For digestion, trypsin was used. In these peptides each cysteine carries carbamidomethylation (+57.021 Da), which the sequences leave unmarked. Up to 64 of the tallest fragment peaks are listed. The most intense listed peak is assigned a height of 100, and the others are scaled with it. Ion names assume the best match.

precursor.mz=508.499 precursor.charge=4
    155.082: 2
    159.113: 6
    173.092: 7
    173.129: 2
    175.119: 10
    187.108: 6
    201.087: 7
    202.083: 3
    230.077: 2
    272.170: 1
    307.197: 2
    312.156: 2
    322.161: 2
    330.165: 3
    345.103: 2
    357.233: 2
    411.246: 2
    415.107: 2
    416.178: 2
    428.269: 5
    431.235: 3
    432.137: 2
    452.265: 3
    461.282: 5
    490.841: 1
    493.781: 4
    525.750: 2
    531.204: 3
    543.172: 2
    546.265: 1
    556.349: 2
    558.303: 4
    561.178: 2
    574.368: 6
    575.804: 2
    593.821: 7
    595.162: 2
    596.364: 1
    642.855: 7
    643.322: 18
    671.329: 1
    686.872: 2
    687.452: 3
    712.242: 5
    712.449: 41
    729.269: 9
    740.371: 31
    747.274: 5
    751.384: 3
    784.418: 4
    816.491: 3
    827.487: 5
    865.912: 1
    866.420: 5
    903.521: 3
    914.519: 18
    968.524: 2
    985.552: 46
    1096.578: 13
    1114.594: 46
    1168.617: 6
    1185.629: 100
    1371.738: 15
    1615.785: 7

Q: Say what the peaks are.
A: 159.113: a2; 173.092: int. AE-CO; 175.119: y1; 187.108: b2; 201.087: int. AE; 202.083: int. SN; 230.077: int. ND; 307.197: y5^2; 345.103: int. NDD; 411.246: y3-NH3; 416.178: b4; 428.269: y3; 432.137: int. SNDD; 531.204: b5; 596.364: y5-NH3; 642.855: y12^2; 712.449: y6; 729.269: b7-H2O; 747.274: b7; 827.487: y7; 865.912: y16^2; 914.519: y8; 968.524: y9-NH3; 985.552: y9; 1096.578: y10-H2O; 1114.594: y10; 1168.617: y11-NH3; 1185.629: y11; 1371.738: y13; 1615.785: y15

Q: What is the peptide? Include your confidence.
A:
1. VSNDDESVAEASDVGKPRR (secure)